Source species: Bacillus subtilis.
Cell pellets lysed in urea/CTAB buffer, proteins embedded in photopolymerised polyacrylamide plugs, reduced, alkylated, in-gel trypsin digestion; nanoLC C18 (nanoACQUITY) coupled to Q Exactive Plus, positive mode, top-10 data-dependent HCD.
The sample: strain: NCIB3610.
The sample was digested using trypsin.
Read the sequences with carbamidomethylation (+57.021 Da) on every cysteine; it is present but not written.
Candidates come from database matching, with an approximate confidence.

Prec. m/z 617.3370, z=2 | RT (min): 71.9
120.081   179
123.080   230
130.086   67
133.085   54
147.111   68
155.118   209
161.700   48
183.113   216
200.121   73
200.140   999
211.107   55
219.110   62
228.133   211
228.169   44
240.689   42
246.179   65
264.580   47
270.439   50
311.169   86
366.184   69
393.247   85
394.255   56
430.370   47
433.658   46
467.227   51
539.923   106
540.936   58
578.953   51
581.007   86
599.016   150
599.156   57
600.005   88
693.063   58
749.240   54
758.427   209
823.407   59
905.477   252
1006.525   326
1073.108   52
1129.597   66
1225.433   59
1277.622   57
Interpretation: NLTFFAFFVK (99%)
Modifications: none
Formula: C64H88N12O13
Explained intensity: 57%
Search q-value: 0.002
Species: Bacillus subtilis
Precursor neutral mass: 1232.659 Da
Order not shown by the fragments: N1-L2, F5-F7
Fragment matches:
m/z 200.140: a2
m/z 1006.525: y8
m/z 905.477: y7
m/z 228.133: b2
m/z 758.427: y6
m/z 120.081: imm F
m/z 311.169: b3-18
m/z 393.247: y3
m/z 147.111: y1
m/z 130.086: y1-17
m/z 246.179: y2
m/z 219.110: int. FA
m/z 823.407: b7-18
m/z 211.107: b2-17
m/z 467.227: int. TFFA
m/z 228.169: y2-18